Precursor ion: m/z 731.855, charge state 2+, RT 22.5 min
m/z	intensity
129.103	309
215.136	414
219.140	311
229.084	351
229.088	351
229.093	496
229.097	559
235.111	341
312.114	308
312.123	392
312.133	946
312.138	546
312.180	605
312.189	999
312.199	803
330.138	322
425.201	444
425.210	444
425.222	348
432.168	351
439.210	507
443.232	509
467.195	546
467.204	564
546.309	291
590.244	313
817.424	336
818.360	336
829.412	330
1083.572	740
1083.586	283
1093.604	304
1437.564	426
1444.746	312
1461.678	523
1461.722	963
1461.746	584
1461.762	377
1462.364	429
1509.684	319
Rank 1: NNTLVESASTQDAL
Assignment confidence: 0.90
Formula: C59H99N17O26 | Intensity explained: 16% | Species: Homo sapiens | Residues the ladder does not order: V5-A8, S9-L14
Peak annotations: 229.093 b2, 312.133 b3-H2O, 330.138 b3, 425.210 b4-H2O, 443.232 b4, 829.412 b8

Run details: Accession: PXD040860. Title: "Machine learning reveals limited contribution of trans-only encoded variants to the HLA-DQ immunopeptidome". The sample was prepared from Homo sapiens. Conditions of this sample: run type: fraction series; strain: IHW09043; material: HLA-homozygous B lymphoblastoid cells; medium: RPMI with 15% fetal bovine serum and sodium pyruvate; extract: HLA-DQ-bound peptides (SPVL3 antibody affinity eluate); fraction: RP-HPLC fraction 20. Was there a digestion step? No, the peptides were measured without protease treatment. The spectra were recorded on TripleTOF 5600.